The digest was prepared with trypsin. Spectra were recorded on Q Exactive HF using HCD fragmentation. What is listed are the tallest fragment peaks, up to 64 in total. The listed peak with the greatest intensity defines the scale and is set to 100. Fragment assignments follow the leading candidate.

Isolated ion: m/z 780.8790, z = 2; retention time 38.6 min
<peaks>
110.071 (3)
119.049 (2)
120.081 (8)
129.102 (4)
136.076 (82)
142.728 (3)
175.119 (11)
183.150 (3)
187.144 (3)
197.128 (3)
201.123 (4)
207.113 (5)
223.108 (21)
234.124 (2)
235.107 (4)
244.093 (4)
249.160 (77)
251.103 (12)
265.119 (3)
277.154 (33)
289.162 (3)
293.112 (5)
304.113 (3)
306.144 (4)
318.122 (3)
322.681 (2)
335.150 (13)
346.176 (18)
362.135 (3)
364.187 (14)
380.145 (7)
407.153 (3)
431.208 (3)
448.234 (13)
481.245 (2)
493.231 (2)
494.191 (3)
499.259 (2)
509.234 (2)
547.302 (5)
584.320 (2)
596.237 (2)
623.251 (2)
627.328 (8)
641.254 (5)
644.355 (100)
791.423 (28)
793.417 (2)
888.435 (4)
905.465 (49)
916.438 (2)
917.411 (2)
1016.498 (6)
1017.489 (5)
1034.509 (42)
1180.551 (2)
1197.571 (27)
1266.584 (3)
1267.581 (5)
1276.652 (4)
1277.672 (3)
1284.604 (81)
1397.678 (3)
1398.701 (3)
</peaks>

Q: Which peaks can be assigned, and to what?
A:
m/z 175.119: y1
m/z 335.150: y2
m/z 448.234: y3
m/z 547.302: y4
m/z 644.355: y5
m/z 791.423: y6
m/z 905.465: y7
m/z 1034.509: y8
m/z 1197.571: y9
m/z 1284.604: y10
m/z 1397.678: y11
m/z 277.154: b2
m/z 364.187: b3
m/z 917.411: b7
m/z 318.122: y2-NH3
m/z 431.208: y3-NH3
m/z 627.328: y5-NH3
m/z 888.435: y7-NH3
m/z 1016.498: y8-H2O
m/z 1017.489: y8-NH3
m/z 1180.551: y9-NH3
m/z 1266.584: y10-H2O
m/z 1267.581: y10-NH3
m/z 346.176: b3-H2O
m/z 249.160: a2
m/z 197.128: int PV
m/z 201.123: int LS
m/z 223.108: int SY-CO
m/z 244.093: int EN
m/z 251.103: int SY
m/z 265.119: int YE-CO
m/z 293.112: int YE
m/z 362.135: int SYE-H2O
m/z 380.145: int SYE
m/z 407.153: int YEN
m/z 493.231: int LSYE
m/z 494.191: int SYEN
m/z 120.081: F immonium
m/z 136.076: Y immonium

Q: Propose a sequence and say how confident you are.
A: YLSYENFPVLC[+57.0215]R
How sure: high

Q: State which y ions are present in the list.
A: y1, y2, y3, y4, y5, y6, y7, y8, y9, y10 and y11.

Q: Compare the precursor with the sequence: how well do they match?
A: Computed m/z 780.8794, giving -0.5 ppm error.

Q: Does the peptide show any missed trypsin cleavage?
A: Missed cleavages: none.